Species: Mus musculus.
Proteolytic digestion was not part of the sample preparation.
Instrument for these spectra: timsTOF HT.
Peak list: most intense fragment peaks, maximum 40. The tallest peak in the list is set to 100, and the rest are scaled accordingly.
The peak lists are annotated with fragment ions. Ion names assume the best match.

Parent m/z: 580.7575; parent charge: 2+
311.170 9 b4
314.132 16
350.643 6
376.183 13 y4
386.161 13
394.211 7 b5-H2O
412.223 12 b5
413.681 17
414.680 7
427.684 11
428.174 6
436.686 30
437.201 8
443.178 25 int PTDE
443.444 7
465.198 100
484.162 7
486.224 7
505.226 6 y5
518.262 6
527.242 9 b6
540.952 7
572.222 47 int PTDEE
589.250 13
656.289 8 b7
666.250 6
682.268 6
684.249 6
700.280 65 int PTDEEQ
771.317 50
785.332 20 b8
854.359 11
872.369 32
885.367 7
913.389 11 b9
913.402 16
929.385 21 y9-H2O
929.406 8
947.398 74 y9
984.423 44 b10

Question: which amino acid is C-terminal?
Glycine, symbol G.

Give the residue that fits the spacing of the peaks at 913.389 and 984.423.
Gap 71.034: alanine (A), residue mass 71.037.

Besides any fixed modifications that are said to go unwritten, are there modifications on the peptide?
No modifications to list.

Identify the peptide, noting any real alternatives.
  GGVPTDEEQATG	confident

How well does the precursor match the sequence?
We calculate m/z 580.7569, so the error is +1.0 ppm.

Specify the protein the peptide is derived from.
Cytochrome c oxidase subunit 5B, mitochondrial (Cox5b, P19536), residues 34 to 45 (shared; other genes: 1).

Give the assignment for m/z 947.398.
mz=947.398; ion=y9; description=the last 9 residues (PTDEEQATG), charge 1+